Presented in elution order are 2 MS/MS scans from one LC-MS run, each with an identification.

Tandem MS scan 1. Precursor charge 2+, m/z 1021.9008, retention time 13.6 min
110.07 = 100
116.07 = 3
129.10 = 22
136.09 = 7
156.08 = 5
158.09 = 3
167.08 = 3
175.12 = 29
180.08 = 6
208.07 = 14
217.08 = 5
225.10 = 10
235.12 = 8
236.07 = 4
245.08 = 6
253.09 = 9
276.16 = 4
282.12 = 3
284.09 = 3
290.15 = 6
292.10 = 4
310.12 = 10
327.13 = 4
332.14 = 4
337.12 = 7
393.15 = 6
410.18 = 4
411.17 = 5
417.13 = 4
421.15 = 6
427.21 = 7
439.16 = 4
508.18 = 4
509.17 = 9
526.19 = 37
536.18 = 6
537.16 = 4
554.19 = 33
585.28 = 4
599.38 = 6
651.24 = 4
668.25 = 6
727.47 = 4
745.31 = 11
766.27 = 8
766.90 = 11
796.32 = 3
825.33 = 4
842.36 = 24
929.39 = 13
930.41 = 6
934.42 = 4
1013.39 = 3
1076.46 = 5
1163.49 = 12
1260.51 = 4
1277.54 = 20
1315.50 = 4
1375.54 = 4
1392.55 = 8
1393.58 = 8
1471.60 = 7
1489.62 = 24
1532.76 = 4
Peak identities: immonium H = 110.07; y1-NH3 = 158.09; y1 = 175.12; a2 = 217.08; internal-DH-CO = 225.10; internal-HP = 235.12; b2 = 245.08; internal-DH = 253.09; b3-H2O = 284.09; y2 = 290.15; internal-GDH = 310.12; internal-PN[+0.9840]N = 327.13; y3-NH3 = 410.18; internal-SAHD = 411.17; b4 = 417.13; y3 = 427.21; internal-EGDH = 439.16; a5 = 526.19; b5-H2O = 536.18; b5 = 554.19; y5 = 585.28; b6 = 651.24; internal-PC[+57.0215]SAHD = 668.25; y6 = 745.31; b7 = 766.27; y7-NH3 = 825.33; y7 = 842.36; y8 = 929.39; precursor-NH3++ = 1013.39; y9 = 1076.46; y10 = 1163.49; y11-NH3 = 1260.51; y11 = 1277.54; y12-NH3 = 1375.54; y12 = 1392.55; y13-H2O = 1471.60; y13 = 1489.62
Match: DEGDHPN[+0.9840]NSFSPC[+57.0215]SAHDR
Estimated probability: 99%
Observed mass: 2041.787 Da

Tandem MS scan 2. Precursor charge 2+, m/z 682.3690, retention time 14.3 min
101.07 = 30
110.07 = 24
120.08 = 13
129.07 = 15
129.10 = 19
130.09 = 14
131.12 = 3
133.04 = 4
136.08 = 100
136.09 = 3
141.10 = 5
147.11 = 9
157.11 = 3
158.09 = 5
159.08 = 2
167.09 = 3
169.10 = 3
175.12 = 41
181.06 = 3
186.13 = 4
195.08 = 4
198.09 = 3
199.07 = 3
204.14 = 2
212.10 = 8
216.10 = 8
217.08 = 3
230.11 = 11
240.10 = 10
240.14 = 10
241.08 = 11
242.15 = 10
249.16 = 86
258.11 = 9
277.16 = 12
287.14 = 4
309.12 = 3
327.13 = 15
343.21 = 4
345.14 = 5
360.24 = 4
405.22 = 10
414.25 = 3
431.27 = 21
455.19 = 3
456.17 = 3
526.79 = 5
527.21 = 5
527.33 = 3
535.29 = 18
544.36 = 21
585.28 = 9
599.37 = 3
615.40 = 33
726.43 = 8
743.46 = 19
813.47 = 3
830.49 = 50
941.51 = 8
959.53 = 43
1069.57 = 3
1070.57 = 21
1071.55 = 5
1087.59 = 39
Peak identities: immonium Q = 101.07; immonium Y = 136.08; y1-H2O = 157.11; y1-NH3 = 158.09; y1 = 175.12; internal-SQ-H2O = 198.09; internal-ES-H2O = 199.07; internal-SQ = 216.10; internal-ES = 217.08; internal-QE-CO = 230.11; internal-QE-H2O = 240.10; internal-IQ = 242.15; a2 = 249.16; internal-QE = 258.11; b2 = 277.16; internal-SQA = 287.14; internal-QES-H2O = 327.13; y2-NH3 = 343.21; internal-QES = 345.14; y2 = 360.24; b3 = 405.22; y3-NH3 = 414.25; y3 = 431.27; y4-NH3 = 527.33; y9-H2O++ = 535.29; y4 = 544.36; y5 = 615.40; y6-NH3 = 726.43; y6 = 743.46; y7-NH3 = 813.47; y7 = 830.49; y8-H2O = 941.51; y8 = 959.53; y9-H2O = 1069.57; y9-NH3 = 1070.57; y9 = 1087.59
Match: YIQESQALAK[+57.0215]R
Estimated probability: 90%
Observed mass: 1362.723 Da

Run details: The sample comes from Homo sapiens. Protease: trypsin. Acquisition: HCD on Q Exactive.